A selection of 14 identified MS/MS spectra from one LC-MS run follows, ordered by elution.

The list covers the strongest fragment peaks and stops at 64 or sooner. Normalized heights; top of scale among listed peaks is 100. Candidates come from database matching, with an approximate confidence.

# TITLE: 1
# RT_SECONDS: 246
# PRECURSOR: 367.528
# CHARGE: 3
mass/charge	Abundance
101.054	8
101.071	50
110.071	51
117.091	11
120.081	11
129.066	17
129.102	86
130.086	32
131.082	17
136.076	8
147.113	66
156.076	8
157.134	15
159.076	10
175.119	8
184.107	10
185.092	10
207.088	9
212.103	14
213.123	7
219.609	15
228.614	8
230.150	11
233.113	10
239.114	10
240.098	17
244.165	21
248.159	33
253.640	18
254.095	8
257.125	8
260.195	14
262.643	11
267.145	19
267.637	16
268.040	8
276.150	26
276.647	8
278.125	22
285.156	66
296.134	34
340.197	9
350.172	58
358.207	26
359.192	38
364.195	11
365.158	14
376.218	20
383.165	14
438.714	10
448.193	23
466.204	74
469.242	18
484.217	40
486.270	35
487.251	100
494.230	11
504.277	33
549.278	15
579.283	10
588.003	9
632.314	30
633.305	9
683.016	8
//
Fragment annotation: immonium Q = 101.071, immonium H = 110.071, y1-H2O = 129.102, y1-NH3 = 130.086, a2 = 131.082, y1 = 147.113, b2 = 159.076, y2-H2O = 230.150, y2 = 248.159, int(QQ) = 257.125, b3-H2O = 278.125, b3 = 296.134, y3-H2O = 358.207, y3-NH3 = 359.192, b4-H2O = 365.158, y3 = 376.218, b4 = 383.165, b5-H2O = 466.204, b5 = 484.217, y4-H2O = 486.270, y4-NH3 = 487.251, y4 = 504.277, b6-H2O = 579.283
Possible sequences:
* SAHSTLQQTK [99%]
Backbone bonds with an ion: 8 of 9 | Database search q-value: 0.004 | From protein: C2 domain-containing protein (AXG93_879s1070, A0A176WS12)

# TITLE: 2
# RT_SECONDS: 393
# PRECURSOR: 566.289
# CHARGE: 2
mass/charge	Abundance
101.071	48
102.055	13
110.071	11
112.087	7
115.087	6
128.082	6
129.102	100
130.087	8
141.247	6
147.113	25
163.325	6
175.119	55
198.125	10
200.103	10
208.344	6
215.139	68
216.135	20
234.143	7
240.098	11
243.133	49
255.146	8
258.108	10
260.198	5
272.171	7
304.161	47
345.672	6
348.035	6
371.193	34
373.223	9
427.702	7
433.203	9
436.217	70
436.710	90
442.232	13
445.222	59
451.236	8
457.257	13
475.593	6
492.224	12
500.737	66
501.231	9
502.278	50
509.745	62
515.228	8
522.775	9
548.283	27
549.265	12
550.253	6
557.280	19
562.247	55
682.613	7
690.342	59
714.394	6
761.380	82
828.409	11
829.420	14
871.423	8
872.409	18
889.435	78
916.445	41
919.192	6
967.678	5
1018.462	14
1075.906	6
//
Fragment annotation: immonium Q = 101.071, immonium E = 102.055, immonium R-NH3 = 112.087, y1 = 175.119, int(QA) = 200.103, a2 = 215.139, int(EQ-H2O) = 240.098, b2 = 243.133, int(EQ) = 258.108, y2 = 304.161, y5^2+ = 345.672, b3 = 371.193, y3 = 433.203, y7-H2O^2+ = 436.217, y7-NH3^2+ = 436.710, b4 = 442.232, y7^2+ = 445.222, y8-H2O^2+ = 500.737, y8-NH3^2+ = 501.231, y8^2+ = 509.745, precursor-H2O^2+ = 557.280, y4 = 562.247, y5 = 690.342, y6 = 761.380, b7 = 828.409, y7-H2O = 871.423, y7-NH3 = 872.409, y7 = 889.435
Possible sequences:
* LEQAKEEER [90%]
Backbone bonds with an ion: 8 of 8 | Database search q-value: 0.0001 | From protein: CWF21 domain-containing protein (AXG93_517s1310, A0A176VLH2)

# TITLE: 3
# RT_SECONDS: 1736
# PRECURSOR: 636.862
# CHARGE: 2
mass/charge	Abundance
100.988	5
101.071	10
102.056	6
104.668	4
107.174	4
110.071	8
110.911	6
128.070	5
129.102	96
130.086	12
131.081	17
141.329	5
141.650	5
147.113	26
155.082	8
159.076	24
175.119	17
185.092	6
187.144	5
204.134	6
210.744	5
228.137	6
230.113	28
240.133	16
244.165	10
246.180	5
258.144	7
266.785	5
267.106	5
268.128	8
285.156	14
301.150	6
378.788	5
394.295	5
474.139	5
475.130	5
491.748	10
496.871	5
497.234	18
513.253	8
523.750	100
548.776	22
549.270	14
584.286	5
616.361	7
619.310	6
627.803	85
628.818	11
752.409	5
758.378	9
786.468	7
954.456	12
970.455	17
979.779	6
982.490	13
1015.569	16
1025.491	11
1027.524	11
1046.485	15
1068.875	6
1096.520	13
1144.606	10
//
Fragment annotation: immonium Q = 101.071, immonium E = 102.056, y1-H2O = 129.102, y1-NH3 = 130.086, y1 = 147.113, b2-H2O = 240.133, y2 = 246.180, b2 = 258.144, y5 = 616.361, y7 = 786.468, y9 = 1015.569, b9 = 1027.524, y10 = 1144.606
Possible sequences:
* KETQAVIEQVK [90%]
Backbone bonds with an ion: 6 of 10 | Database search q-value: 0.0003

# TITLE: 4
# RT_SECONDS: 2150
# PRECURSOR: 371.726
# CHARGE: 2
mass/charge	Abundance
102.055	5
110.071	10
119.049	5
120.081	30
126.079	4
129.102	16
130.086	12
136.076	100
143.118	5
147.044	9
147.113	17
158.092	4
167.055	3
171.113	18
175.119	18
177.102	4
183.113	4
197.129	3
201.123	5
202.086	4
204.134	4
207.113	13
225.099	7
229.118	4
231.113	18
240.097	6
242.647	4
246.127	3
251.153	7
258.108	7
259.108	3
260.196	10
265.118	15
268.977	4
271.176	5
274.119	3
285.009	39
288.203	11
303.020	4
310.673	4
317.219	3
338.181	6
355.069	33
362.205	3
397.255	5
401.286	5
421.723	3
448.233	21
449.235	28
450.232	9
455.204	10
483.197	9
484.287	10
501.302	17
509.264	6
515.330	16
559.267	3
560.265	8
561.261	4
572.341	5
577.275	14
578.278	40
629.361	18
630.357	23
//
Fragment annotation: y1-H2O = 129.102, y1-NH3 = 130.086, a2 = 143.118, y1 = 147.113, b2 = 171.113, y2 = 204.134, y5^2+ = 251.153, y3 = 317.219, y5 = 501.302, y6 = 572.341, y7 = 629.361
Possible sequences:
* LGAPSLGK [90%]
Backbone bonds with an ion: 6 of 7 | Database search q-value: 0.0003 | From protein: Inosine-5'-monophosphate dehydrogenase (AXG93_4201s1090, A0A176WAX8)

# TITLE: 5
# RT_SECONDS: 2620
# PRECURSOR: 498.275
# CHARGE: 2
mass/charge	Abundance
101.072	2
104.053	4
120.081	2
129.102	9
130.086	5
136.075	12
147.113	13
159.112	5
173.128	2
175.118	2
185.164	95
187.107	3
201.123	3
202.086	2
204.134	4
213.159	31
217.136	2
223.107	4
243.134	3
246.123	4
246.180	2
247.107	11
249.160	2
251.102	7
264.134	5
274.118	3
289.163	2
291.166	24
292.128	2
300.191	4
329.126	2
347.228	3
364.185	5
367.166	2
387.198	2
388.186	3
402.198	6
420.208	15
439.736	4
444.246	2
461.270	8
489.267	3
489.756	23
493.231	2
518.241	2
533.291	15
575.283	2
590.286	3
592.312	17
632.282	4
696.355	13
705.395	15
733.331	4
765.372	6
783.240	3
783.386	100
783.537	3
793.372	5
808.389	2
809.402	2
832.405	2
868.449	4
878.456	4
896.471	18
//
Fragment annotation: y1-H2O = 129.102, y1-NH3 = 130.086, immonium Y = 136.075, y1 = 147.113, int(LS-CO) = 173.128, a2 = 185.164, y2-NH3 = 187.107, int(LS) = 201.123, y2 = 204.134, b2 = 213.159, int(SY-CO) = 223.107, int(IE) = 243.134, int(SY) = 251.102, y3 = 291.166, b3 = 300.191, int(LSY) = 364.185, y4-H2O = 402.198, y4 = 420.208, y8-H2O^2+ = 439.736, precursor-H2O^2+ = 489.267, precursor-NH3^2+ = 489.756, int(SYIE) = 493.231, y5 = 533.291, y6 = 696.355, y7-H2O = 765.372, y7 = 783.386, y8-H2O = 878.456, y8 = 896.471
Possible sequences:
* VLSYIESGK [99%]
Backbone bonds with an ion: 8 of 8 | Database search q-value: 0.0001 | From protein: Aldehyde dehydrogenase domain-containing protein (AXG93_3825s1230, A0A176W9A7)
Probably co-isolated: QYLMNTVK/2 at m/z 498.76, with y2 = 246.180, b2 = 292.128, y3 = 347.228, y4 = 461.270, y5 = 592.312, y6 = 705.395

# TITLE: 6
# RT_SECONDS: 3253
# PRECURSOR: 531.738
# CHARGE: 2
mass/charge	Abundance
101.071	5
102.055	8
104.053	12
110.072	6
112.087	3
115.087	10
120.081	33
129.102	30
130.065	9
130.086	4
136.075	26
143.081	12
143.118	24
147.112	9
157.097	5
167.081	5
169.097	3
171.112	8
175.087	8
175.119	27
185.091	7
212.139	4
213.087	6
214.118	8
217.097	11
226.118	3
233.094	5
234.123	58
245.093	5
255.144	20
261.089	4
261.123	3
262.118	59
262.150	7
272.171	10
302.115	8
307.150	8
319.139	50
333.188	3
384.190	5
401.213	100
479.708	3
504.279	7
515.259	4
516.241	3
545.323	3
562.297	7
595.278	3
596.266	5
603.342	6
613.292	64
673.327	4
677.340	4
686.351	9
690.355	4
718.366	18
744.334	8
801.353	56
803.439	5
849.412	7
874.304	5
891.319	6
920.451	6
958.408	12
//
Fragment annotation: immonium E = 102.055, immonium M = 104.053, immonium R-NH3 = 112.087, immonium F = 120.081, y1 = 175.119, int(PD-CO) = 185.091, int(PD) = 213.087, a2 = 234.123, b2-NH3 = 245.093, b2 = 262.118, b3-NH3 = 302.115, y5^2+ = 307.150, b3 = 319.139, y3-NH3 = 384.190, y3 = 401.213, y4 = 516.241, y5-H2O = 595.278, y5-NH3 = 596.266, y5 = 613.292, y6 = 744.334, y7 = 801.353
Possible sequences:
* NFGMPDPER [99%]
Backbone bonds with an ion: 6 of 8 | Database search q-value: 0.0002 | From protein: Xylulose kinase (AXG93_3545s1070, A0A176VX18)

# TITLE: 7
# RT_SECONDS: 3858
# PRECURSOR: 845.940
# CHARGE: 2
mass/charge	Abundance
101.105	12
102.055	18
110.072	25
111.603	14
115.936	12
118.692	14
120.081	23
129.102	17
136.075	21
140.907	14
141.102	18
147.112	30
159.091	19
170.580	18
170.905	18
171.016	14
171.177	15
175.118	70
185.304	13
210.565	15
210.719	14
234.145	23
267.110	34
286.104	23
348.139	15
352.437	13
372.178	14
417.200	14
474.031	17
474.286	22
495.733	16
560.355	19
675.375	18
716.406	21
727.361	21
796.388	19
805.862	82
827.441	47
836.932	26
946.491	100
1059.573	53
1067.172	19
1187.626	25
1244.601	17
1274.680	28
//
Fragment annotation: a1 = 102.055, y1 = 175.118, b3-H2O = 286.104, b4 = 417.200, y5 = 560.355, y6 = 675.375, b7-H2O = 727.361, precursor-H2O^2+ = 836.932, y9 = 946.491, y10 = 1059.573, y11 = 1187.626, y12 = 1274.680
Possible sequences:
* ESSLSQIVGDDGSLKR [90%]
Backbone bonds with an ion: 7 of 15 | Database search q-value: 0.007 | From protein: C-terminal of Roc (COR) domain-containing protein (Mp_3g18460, A0AAF6B275)

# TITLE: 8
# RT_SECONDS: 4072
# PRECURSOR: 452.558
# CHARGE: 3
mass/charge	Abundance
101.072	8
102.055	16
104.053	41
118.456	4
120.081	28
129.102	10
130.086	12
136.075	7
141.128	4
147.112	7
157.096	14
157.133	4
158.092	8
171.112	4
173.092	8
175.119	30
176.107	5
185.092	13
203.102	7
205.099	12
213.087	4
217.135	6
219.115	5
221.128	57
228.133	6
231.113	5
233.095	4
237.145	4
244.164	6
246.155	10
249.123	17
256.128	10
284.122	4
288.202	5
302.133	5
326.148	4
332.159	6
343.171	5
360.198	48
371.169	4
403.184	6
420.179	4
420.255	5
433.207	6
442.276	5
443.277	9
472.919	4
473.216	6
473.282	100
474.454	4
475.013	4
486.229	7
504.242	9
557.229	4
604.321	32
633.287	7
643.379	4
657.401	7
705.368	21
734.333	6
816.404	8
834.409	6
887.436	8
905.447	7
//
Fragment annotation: immonium E = 102.055, immonium M = 104.053, immonium F = 120.081, y1-NH3 = 158.092, int(TA) = 173.092, y1 = 175.119, int(TT-H2O) = 185.092, int(TT) = 203.102, int(TM-CO) = 205.099, a2 = 221.128, int(LN) = 228.133, b2-H2O = 231.113, int(TM) = 233.095, y4^2+ = 237.145, y2 = 246.155, b2 = 249.123, int(TAE-H2O) = 284.122, int(TAE) = 302.133, b3-H2O = 332.159, y3-NH3 = 343.171, y3 = 360.198, int(TTAE) = 403.184, b4-H2O = 433.207, y4 = 473.282, b5-H2O = 504.242, y5 = 604.321, b6-H2O = 633.287, y6 = 705.368, b7-H2O = 734.333, y7-H2O = 816.404, y7 = 834.409, y8-H2O = 887.436, y8 = 905.447
Possible sequences:
* TFTTAETMLNAR [99%]
Backbone bonds with an ion: 9 of 11 | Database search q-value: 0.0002

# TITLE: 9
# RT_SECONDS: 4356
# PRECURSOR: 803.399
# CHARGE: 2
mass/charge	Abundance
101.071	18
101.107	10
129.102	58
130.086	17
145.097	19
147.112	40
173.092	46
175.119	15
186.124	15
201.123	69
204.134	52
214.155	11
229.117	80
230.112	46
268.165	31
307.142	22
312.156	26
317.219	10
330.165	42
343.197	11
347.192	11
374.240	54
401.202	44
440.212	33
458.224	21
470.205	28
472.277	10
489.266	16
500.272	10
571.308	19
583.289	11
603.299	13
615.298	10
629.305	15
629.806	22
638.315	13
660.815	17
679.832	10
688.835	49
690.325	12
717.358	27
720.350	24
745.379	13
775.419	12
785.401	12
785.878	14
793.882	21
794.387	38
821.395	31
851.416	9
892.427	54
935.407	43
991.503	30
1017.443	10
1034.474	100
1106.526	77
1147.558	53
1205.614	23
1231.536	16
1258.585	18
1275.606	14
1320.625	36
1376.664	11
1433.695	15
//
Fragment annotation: immonium K = 101.107, y1-H2O = 129.102, y1-NH3 = 130.086, a2 = 145.097, y1 = 147.112, b2 = 173.092, b3-H2O = 268.165, y2 = 307.142, int(TLD-H2O) = 312.156, int(TLD) = 330.165, b4 = 401.202, y3 = 470.205, a5 = 472.277, b5 = 500.272, y4 = 583.289, y10^2+ = 603.299, b6 = 615.298, y11^2+ = 660.815, y12^2+ = 717.358, y5 = 720.350, b8 = 785.401, precursor-H2O^2+ = 794.387, y6 = 821.395, y7 = 892.427, y8 = 991.503, y9 = 1106.526, y11 = 1320.625, y12 = 1433.695
Possible sequences:
* ATLDVDVATHIYC(+57.02)K [99%]
Backbone bonds with an ion: 12 of 13 | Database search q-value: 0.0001

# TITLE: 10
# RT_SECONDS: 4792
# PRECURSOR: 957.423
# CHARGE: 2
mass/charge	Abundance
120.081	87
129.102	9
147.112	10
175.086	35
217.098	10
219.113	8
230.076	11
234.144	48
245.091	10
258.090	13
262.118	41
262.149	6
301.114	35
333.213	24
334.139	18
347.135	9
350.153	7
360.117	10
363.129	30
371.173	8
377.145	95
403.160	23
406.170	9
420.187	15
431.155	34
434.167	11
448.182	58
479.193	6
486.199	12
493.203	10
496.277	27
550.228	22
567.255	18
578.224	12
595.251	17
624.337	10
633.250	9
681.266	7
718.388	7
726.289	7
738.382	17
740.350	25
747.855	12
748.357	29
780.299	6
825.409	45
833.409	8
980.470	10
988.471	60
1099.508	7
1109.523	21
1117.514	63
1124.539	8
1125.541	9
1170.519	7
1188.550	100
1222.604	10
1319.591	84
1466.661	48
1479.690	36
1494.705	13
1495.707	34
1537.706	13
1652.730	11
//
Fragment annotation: immonium F = 120.081, y1-H2O = 129.102, y1 = 147.112, int(AF) = 219.113, int(ND) = 230.076, y2 = 234.144, b2-NH3 = 245.091, b2 = 262.118, int(NDA) = 301.114, y3 = 333.213, int(DAF) = 334.139, int(AFM) = 350.153, b3-NH3 = 360.117, b3 = 377.145, int(NQY) = 406.170, a4 = 420.187, b4-NH3 = 431.155, b4 = 448.182, int(FMAE) = 479.193, int(YSNQ) = 493.203, y4 = 496.277, a5 = 567.255, b5-NH3 = 578.224, b5 = 595.251, y5 = 624.337, b6 = 726.289, y6 = 738.382, b7-NH3 = 780.299, y7 = 825.409, y8 = 988.471, y9-H2O = 1099.508, y9 = 1117.514, y10 = 1188.550, y11 = 1319.591, y12 = 1466.661, y13 = 1537.706, y14 = 1652.730
Possible sequences:
* FNDAFMAEYSNQYVSK [98%]
Backbone bonds with an ion: 14 of 15 | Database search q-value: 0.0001 | From protein: Aminotransferase class I/classII large domain-containing protein (AXG93_4689s1670, A0A176WKI5)

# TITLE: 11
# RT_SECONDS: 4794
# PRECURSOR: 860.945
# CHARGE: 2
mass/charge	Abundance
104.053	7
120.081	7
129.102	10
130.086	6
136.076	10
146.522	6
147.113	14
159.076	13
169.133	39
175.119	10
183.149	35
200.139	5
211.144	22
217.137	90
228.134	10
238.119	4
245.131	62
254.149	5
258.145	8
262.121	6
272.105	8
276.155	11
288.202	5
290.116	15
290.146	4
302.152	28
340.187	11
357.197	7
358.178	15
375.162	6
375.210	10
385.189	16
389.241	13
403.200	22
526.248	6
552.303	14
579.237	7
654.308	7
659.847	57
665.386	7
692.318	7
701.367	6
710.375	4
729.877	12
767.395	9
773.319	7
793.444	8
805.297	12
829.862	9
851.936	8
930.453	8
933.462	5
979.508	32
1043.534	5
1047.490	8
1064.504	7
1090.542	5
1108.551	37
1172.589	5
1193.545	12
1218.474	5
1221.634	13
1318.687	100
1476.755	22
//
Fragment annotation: immonium M = 104.053, y1-H2O = 129.102, y1-NH3 = 130.086, immonium Y = 136.076, y1 = 147.113, int(GT) = 159.076, int(PI-CO) = 183.149, int(PI) = 211.144, a2 = 217.137, b2 = 245.131, y2-H2O = 258.145, int(MGT-H2O) = 272.105, y2 = 276.155, int(MGT) = 290.116, b3 = 302.152, int(PIE) = 340.187, b4-H2O = 385.189, y3 = 389.241, b4 = 403.200, int(PIEGE) = 526.248, y4 = 552.303, int(PIEGEQ) = 654.308, y11^2+ = 659.847, y5 = 665.386, y12-H2O^2+ = 701.367, y12^2+ = 710.375, y13-H2O^2+ = 729.877, y6 = 793.444, precursor-H2O^2+ = 851.936, y8 = 979.508, y9-H2O = 1090.542, y9 = 1108.551, y10 = 1221.634, y11 = 1318.687, y13 = 1476.755
Possible sequences:
* IMGTPIEGEQLYLEK [99%]
Backbone bonds with an ion: 12 of 14 | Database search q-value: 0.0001 | From protein: Ig-like domain-containing protein (MARPO_0023s0068, A0A2R6XCJ3)
Probably co-isolated: LNSTLEMQILSSDDR/2 at m/z 861.42, with y1 = 175.119, b2 = 228.134, y2 = 290.146, y5 = 579.237, y6 = 692.318, y8 = 933.462, y9 = 1064.504, y10 = 1193.545

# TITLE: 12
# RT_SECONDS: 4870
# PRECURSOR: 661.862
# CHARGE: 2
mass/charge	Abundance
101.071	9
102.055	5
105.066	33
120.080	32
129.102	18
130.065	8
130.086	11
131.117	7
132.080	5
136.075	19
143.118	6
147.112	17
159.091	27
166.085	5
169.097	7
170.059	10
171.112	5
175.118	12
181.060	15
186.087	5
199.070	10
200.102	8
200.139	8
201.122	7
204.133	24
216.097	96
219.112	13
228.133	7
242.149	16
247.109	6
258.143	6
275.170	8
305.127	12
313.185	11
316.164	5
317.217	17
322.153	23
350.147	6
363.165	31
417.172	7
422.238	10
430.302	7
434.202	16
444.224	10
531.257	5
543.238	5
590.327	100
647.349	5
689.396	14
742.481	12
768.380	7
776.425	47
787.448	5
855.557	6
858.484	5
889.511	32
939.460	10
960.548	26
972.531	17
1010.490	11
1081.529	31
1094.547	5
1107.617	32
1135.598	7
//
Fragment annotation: immonium Q = 101.071, immonium F = 120.080, y1-H2O = 129.102, y1-NH3 = 130.086, y1 = 147.112, int(PA) = 169.097, b2-NH3 = 199.070, int(LS) = 201.122, b2 = 216.097, int(FA) = 219.112, y2-NH3 = 258.143, y2 = 275.170, int(PAF) = 316.164, b3 = 363.165, b4-NH3 = 417.172, y3 = 422.238, b4 = 434.202, int(PAFQ) = 444.224, y5 = 590.327, y6 = 689.396, y7 = 776.425, y8 = 889.511, y9 = 960.548, y10 = 1107.617
Possible sequences:
* SQFALSVPAFQK [99%]
Backbone bonds with an ion: 9 of 11 | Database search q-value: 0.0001

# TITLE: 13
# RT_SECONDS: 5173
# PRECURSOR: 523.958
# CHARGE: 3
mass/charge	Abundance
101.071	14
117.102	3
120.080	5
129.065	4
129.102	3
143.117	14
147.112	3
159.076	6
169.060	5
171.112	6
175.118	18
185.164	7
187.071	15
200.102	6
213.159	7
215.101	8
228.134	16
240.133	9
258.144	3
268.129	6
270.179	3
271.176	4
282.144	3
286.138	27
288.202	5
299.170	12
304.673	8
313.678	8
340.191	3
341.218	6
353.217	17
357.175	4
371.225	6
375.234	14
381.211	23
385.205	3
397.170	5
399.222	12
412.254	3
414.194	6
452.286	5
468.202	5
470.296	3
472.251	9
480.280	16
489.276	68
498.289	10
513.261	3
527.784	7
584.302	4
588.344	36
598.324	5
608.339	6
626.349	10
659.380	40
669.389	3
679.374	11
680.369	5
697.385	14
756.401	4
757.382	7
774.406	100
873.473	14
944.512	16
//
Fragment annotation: immonium Q = 101.071, int(AV-CO) = 143.117, a2 = 159.076, b2-H2O = 169.060, int(AV) = 171.112, y1 = 175.118, int(VI-CO) = 185.164, b2 = 187.071, int(QA) = 200.102, int(VI) = 213.159, int(VD) = 215.101, int(VQ) = 228.134, a3 = 258.144, b3-H2O = 268.129, int(GVI) = 270.179, y2-NH3 = 271.176, b3 = 286.138, y2 = 288.202, int(VQA) = 299.170, int(IVQ) = 341.218, int(AVDA) = 357.175, a4 = 371.225, y3 = 375.234, b4-H2O = 381.211, int(VDAV) = 385.205, b4 = 399.222, int(IVQA) = 412.254, int(QAVD) = 414.194, a5 = 470.296, y4-NH3 = 472.251, b5-H2O = 480.280, y4 = 489.276, b5 = 498.289, y10-H2O^2+ = 527.784, y5 = 588.344, b6-H2O = 608.339, b6 = 626.349, y6 = 659.380, a7 = 669.389, b7-H2O = 679.374, b7 = 697.385, y7-H2O = 756.401, y7-NH3 = 757.382, y7 = 774.406, y8 = 873.473, y9 = 944.512
Possible sequences:
* EGVIVQAVDAVNSIR [99%]
Backbone bonds with an ion: 13 of 14 | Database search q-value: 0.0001 | From protein: Auxin transport protein BIG (AXG93_4324s1370, A0A176VZX8)

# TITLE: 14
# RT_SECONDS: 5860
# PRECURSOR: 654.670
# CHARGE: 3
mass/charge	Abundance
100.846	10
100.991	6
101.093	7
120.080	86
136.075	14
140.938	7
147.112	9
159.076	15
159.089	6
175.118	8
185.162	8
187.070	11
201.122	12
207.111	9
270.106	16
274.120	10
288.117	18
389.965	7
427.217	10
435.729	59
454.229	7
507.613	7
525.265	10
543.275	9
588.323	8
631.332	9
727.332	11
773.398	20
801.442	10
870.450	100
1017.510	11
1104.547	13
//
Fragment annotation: immonium F = 120.080, a2 = 159.076, immonium W = 159.089, y1 = 175.118, b2 = 187.070, int(LS) = 201.122, b3-H2O = 270.106, int(AAM) = 274.120, b3 = 288.117, y7-NH3^2+ = 427.217, y7^2+ = 435.729, b5-H2O = 454.229, b6-H2O = 525.265, b6 = 543.275, y4 = 588.323, b8-H2O = 727.332, y6 = 773.398, y7 = 870.450, y8 = 1017.510, y9 = 1104.547
Possible sequences:
* DATLAAMALSFPGQLNWR [99%]
Backbone bonds with an ion: 9 of 17 | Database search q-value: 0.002 | From protein: PABS domain-containing protein (AXG93_1847s1270, A0A176VIP8)

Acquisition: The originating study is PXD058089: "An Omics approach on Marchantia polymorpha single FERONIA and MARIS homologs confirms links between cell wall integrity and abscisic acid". Sample species: Marchantia polymorpha. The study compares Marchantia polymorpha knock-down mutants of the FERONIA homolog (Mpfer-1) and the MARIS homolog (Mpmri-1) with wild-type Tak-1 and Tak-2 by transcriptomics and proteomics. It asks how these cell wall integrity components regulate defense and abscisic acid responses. Experimental condition: run type: fraction series; material: thallus with rhizoids; pooled conditions: Tak-1, Tak-2, Mpfer-1, Mpmri-1; extract: strong cation exchange fractionation; fraction: SCX fraction 7. enzyme=trypsin. MS/MS on Q Exactive Plus, fragmentation by HCD.